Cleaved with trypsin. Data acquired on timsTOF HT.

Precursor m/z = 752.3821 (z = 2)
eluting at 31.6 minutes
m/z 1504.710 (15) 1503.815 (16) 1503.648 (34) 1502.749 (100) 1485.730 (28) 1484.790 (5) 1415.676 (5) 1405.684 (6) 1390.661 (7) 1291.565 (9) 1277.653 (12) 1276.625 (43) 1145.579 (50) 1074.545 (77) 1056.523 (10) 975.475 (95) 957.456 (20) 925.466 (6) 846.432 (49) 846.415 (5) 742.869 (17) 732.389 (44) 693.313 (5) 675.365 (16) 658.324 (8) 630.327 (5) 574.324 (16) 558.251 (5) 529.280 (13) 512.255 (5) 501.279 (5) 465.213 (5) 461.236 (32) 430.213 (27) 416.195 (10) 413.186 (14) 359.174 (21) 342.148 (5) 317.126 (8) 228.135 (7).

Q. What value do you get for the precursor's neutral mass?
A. It is 1502.750 Da, since (m/z − 1.00728) × 2 gives that value.

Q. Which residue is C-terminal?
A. Lysine [K].

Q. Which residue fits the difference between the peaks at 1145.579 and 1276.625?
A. The residue mass of methionine (M) is 131.040, which matches the gap of 131.046.

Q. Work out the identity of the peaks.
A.
- 461.24: y4
- 574.32: y5 +L
- 675.37: y6 +T
- 732.39: y7 +G
- 846.43: y8 +N
- 975.48: y9 +E
- 1074.55: y10 +V
- 1145.58: y11 +A
- 1276.63: y12 +M
- 1390.66: y13 +N
- 228.14: b2 +LN
- 359.17: b3 +M
- 430.21: b4 +A
- 529.28: b5 +V
- 658.32: b6 +E
- 957.46: y9-H2O
- 342.15: b3-NH3
- 413.19: b4-NH3
- 512.26: b5-NH3
- 630.33: a6
- 317.13: int. NMA
- 416.20: int. NMAV

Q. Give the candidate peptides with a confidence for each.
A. LNMAVENGTLGQEK [almost certain, 99%]